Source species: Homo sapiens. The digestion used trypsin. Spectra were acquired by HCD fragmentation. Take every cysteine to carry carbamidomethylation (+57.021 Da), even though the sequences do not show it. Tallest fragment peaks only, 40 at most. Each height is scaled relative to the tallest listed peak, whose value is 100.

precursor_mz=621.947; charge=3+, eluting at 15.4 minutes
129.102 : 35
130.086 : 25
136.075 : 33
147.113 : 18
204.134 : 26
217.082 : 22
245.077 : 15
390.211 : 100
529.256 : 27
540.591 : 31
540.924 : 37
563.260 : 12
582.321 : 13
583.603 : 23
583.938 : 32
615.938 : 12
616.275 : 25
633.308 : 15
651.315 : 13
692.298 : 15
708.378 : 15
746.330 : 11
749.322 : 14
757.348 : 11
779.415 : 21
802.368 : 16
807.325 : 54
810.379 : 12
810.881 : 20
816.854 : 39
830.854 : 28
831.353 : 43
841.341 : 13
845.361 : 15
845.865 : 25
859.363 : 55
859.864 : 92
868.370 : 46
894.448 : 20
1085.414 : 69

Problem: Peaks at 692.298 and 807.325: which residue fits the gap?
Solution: gap=115.027; residue=aspartate (D); residue mass=115.027

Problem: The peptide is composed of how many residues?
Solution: It has 16 residues.

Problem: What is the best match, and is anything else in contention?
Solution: DEYRQDYDAGR[+14.0157]GGYGK [0.99]

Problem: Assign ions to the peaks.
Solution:
y1+	147.11
y2+	204.13
y7+	708.38
y8+	779.42
y8++	390.21
y9+	894.45
y10++	529.26
y14++	810.38
y14+++	540.59
y15+++	583.60
b2+	245.08
b5+	692.30
b6+	807.33
b8+	1085.41
b13++	749.32
b14++	830.85
b15++	859.36
y1-H2O+	129.10
y1-NH3+	130.09
a2+	217.08
prec-H2O+++	615.94
prec-NH3+++	616.28
int(YRQD)	563.26
imm(Y)	136.08
y14+++ iso1	540.92
y15+++ iso1	583.94
y14++ iso1	810.88
b14++ iso1	831.35
b15++ iso1	859.86